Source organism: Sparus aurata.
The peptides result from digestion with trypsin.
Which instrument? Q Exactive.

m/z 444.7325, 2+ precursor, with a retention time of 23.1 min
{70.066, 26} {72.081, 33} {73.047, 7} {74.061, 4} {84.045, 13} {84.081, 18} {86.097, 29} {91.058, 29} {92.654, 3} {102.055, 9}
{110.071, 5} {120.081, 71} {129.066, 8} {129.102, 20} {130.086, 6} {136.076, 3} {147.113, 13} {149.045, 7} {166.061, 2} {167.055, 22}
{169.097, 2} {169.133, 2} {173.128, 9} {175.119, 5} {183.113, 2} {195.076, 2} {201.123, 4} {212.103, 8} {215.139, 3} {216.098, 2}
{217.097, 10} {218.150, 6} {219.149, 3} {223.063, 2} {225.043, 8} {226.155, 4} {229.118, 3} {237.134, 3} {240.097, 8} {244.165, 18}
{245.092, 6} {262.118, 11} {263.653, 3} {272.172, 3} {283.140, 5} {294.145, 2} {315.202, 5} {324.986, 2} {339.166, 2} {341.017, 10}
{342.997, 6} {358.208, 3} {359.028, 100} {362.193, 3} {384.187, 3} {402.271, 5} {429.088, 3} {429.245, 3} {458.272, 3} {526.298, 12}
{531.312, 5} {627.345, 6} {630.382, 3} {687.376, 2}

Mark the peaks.
147.113	y1 +K
244.165	y2 +P
315.202	y3 +A
429.245	y4 +N
526.298	y5 +P
263.653	y5++
627.345	y6 +T
262.118	b2 +FN
129.102	y1-H2O
130.086	y1-NH3
226.155	y2-H2O
362.193	y7-H2O++
245.092	b2-NH3
283.140	PNA internal
384.187	TPNA internal
70.066	immonium P
74.061	immonium T
84.081	immonium K-NH3
120.081	immonium F

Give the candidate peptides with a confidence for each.
FNTPNAPK 0.99

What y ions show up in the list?
y1, y2, y3, y4, y5 and y6.

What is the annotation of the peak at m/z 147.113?
Assignment for m/z 147.113: y1, i.e. the last residue (K), charge 1+.